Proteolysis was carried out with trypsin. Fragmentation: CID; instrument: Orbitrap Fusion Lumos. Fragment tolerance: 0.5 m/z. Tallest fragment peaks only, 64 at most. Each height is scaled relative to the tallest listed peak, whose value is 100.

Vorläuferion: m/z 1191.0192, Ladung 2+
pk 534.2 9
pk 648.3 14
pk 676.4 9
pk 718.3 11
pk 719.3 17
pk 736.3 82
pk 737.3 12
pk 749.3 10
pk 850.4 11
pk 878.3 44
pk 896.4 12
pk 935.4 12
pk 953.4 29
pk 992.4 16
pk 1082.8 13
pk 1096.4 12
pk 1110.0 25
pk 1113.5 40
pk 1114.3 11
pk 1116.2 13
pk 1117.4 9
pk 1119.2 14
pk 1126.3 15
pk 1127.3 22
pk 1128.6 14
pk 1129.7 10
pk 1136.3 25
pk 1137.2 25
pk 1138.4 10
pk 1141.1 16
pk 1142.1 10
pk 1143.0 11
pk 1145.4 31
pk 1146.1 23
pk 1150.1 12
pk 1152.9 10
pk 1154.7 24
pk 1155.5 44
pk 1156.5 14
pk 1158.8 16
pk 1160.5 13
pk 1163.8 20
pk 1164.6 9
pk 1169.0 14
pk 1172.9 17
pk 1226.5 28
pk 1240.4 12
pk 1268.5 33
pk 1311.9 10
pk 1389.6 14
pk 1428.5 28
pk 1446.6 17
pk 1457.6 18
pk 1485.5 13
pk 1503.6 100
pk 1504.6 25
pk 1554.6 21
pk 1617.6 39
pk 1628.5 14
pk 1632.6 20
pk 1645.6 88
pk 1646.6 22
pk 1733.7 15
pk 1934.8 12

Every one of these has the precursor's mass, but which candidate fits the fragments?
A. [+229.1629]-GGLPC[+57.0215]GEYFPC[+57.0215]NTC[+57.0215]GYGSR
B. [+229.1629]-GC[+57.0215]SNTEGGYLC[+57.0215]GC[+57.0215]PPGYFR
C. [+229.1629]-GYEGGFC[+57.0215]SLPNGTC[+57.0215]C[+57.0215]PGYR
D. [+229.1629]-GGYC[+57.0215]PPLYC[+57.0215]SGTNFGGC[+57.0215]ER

Choice B ([+229.1629]-GC[+57.0215]SNTEGGYLC[+57.0215]GC[+57.0215]PPGYFR). b and y ions that find a matching peak: 0 for A, 22 for B, 1 for C and 2 for D.

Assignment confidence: firm
Assigned peaks: 534.2 = b3, 648.3 = b4, 718.3 = y6-H2O, 719.3 = y6-NH3, 736.3 = y6, 737.3 = y6 13C, 749.3 = b5, 850.4 = a6, 878.3 = b6, 896.4 = y7, 935.4 = b7, 953.4 = y8, 992.4 = b8, 1096.4 = y9-NH3, 1113.5 = y9, 1114.3 = y9 13C, 1138.4 = b9-NH3, 1155.5 = b9, 1156.5 = b9 13C, 1226.5 = y10, 1268.5 = b10, 1389.6 = y11, 1428.5 = b11, 1446.6 = y12, 1457.6 = a12, 1485.5 = b12, 1503.6 = y13, 1504.6 = y13 13C, 1617.6 = a13, 1628.5 = b13-NH3, 1632.6 = y14, 1645.6 = b13, 1646.6 = b13 13C, 1733.7 = y15, 1934.8 = y17